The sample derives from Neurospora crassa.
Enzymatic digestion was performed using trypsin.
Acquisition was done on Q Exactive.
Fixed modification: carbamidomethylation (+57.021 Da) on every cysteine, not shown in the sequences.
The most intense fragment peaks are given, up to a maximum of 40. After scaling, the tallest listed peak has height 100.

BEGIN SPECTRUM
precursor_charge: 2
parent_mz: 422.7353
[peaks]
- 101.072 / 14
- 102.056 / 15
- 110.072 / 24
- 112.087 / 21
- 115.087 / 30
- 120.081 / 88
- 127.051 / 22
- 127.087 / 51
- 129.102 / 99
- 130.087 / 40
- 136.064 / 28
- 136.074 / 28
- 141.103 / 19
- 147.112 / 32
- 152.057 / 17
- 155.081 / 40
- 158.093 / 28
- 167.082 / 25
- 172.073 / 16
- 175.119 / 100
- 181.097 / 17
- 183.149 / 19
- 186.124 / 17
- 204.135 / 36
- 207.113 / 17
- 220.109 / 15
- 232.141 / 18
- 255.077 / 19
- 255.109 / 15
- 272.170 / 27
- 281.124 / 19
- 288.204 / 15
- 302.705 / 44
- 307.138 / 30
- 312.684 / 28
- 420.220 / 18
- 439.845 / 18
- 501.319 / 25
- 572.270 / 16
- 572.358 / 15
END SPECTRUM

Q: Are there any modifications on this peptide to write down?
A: No, none to report.

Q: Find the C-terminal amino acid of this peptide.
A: It is arginine (R).

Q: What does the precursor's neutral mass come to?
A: 843.456 Da, from (m/z − 1.00728) × 2.

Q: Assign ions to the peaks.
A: 175.119 y1 +R, 288.204 y2 +I, 501.319 y4 +NV, 572.358 y5 +A, 172.073 b2 +GN, 158.093 y1-NH3, 255.109 b3-H2O, 112.087 imm(R-NH3)

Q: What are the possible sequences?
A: GNTANVIR
Reliability: 0.99
Competing matches: n/a

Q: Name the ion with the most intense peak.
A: The identity of the m/z 175.119 peak is y1: the last residue (R), charge 1+.

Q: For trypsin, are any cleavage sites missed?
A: Missed sites: 0.